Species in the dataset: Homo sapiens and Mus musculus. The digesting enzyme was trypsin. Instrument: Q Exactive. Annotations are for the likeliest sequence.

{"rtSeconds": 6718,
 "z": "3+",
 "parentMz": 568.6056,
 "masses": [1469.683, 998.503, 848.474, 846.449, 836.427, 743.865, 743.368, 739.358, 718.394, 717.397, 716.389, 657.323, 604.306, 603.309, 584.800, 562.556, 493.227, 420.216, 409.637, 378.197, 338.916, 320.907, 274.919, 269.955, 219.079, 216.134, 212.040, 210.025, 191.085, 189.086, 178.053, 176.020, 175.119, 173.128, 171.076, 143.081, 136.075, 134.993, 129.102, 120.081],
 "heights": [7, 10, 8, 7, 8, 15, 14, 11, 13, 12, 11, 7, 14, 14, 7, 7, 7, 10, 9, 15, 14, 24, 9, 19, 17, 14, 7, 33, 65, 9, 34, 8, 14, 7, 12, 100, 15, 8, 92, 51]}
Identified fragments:
y4: 378.197
y5: 493.227
y7: 739.358
y9: 998.503
y11++: 584.800
y14++: 743.368
b2: 219.079
a2: 191.085
imm. F: 120.081
y14++ iso1: 743.865
Peptide matches:
* SMSTEGLMKFVDSKSG (90%)
PTMs: none | Formula: C71H118N18O26S2 | Mass error: +2.6 ppm | Cleavages seen: 6 of 15 | From protein: Citrate synthase, mitochondrial (CS, O75390) | Residues: 451-466 | Taxon: Homo sapiens | Measured neutral mass: 1702.795 Da